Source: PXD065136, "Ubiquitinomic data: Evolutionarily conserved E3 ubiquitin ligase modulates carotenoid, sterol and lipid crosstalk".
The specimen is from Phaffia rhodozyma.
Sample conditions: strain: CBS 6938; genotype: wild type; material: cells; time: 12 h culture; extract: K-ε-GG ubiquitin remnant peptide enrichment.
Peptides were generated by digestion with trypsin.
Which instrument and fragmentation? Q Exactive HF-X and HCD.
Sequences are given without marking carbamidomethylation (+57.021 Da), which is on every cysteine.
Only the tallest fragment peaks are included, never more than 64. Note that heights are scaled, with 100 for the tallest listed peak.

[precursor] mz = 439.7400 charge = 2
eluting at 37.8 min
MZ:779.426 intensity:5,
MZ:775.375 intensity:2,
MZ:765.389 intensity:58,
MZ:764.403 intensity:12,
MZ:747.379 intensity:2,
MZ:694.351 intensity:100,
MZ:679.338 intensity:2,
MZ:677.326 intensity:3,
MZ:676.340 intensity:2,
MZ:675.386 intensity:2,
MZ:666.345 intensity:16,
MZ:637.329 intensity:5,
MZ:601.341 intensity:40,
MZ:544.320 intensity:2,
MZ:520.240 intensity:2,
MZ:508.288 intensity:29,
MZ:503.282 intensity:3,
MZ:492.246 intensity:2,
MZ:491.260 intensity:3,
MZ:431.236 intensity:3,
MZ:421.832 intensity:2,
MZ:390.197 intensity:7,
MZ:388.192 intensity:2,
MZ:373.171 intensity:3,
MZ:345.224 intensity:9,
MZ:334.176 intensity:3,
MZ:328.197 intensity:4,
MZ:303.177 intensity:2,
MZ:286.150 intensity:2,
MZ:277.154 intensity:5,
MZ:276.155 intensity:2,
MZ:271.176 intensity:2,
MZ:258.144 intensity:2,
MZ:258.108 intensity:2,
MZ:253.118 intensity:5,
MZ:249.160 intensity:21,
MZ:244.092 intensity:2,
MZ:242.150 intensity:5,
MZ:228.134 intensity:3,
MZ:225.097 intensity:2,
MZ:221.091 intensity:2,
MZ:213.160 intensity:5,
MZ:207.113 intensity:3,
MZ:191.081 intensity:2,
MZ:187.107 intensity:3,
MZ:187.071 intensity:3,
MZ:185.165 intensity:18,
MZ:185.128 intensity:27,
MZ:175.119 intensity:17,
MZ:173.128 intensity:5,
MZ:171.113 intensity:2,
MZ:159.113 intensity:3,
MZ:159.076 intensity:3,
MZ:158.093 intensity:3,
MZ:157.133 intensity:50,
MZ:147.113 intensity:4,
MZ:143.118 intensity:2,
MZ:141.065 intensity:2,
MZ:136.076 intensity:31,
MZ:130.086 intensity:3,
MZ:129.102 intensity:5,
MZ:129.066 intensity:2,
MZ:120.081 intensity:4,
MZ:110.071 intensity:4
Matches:
- LAGEYGLR - 0.99
Mods: none
Chemical formula: C39H63N11O12
Theoretical neutral mass: 877.4658 Da
Precursor error: -0.4 ppm
Bonds covered: 6 of 7
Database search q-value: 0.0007
Protein match: 40s ribosomal protein s9 (A0A0F7SN08)
Residues: 30-37
Protein's organism: Phaffia rhodozyma
Stretches of unproven order: G6-L7
Fragment ions: y1 175.119, y3 345.224, y4 508.288, y5 637.329, y6 694.351, y7 765.389, b2 185.128, b3 242.150, y1-NH3 158.093, y2-NH3 271.176, y3-NH3 328.197, y4-NH3 491.260, y6-H2O 676.340, y6-NH3 677.326, y7-H2O 747.379, a2 157.133, int AG 129.066, int GL-CO 143.118, int GE-CO 159.076, int GL 171.113, int GE 187.071, int YG 221.091, int AGE 258.108, int YGL 334.176, imm. Y 136.076